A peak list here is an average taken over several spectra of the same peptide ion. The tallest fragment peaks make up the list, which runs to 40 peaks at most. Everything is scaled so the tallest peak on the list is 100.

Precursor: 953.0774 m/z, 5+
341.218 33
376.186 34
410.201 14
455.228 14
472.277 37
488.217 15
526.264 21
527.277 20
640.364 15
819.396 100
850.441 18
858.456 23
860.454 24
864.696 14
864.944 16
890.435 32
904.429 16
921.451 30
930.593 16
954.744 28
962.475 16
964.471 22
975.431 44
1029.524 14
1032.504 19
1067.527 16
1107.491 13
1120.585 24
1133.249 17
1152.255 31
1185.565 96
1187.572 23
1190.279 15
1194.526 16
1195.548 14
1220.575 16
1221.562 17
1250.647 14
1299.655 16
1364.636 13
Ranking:
  KPYPEM(+15.99)DMVSIGPTITGPHSPDEQVHIESVGHYWTLLTELLK (confidence 0.30)
  KPYPEMDM(+15.99)VSIGPTITGPHSPDEQVHIESVGHYWTLLTELLK (confidence 0.30)
  other (confidence 0.40)
The fragments leave the site open.
Identified fragments (top candidate):
1152.255: y31^3
1133.249: y30^3
1194.526: b10
930.593: y8
640.364: y10^2
1195.548: b10 M+1
1029.524: y27^3
1107.491: b9
1364.636: b12

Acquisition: Taxon: Escherichia coli. Fragmentation used: HCD.